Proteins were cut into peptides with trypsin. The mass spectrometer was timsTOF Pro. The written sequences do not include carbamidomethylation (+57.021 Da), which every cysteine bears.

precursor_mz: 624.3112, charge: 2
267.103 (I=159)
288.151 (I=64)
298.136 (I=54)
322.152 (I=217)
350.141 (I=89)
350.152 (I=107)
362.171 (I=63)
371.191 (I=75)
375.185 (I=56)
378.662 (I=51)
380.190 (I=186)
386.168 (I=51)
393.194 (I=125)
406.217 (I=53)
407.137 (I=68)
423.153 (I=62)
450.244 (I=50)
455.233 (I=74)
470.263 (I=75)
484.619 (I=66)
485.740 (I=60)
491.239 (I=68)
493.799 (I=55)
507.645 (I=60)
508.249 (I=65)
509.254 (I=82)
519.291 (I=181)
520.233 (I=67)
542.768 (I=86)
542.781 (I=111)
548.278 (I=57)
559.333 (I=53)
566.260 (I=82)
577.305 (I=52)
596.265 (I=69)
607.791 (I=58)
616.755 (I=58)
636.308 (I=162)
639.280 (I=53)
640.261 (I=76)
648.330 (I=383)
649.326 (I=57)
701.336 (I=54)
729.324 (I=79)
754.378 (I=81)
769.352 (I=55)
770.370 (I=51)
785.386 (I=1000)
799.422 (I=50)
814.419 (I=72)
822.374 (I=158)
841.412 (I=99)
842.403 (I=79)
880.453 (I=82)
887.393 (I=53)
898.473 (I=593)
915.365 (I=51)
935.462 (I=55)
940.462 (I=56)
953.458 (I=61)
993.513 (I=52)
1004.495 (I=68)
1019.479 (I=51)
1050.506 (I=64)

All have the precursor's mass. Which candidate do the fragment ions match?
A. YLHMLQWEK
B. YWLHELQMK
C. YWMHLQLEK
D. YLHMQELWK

Choose B, YWLHELQMK. Matches among the b and y ions: 1 for A, 10 for B, 3 for C and 1 for D.

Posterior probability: 99%
Fragment annotation: a2 at 322.152, b2 at 350.152, ELQ internal at 371.191, LHE internal at 380.190, y6^2+ at 393.194, y3 at 406.217, b7^2+ at 485.740, HELQ internal at 508.249, y4 at 519.291, y8^2+ at 542.781, y5 at 648.330, a5 at 701.336, b5 at 729.324, y6 at 785.386, a6 at 814.419, b6 at 842.403, y7-18 at 880.453, y7 at 898.473, b7-17 at 953.458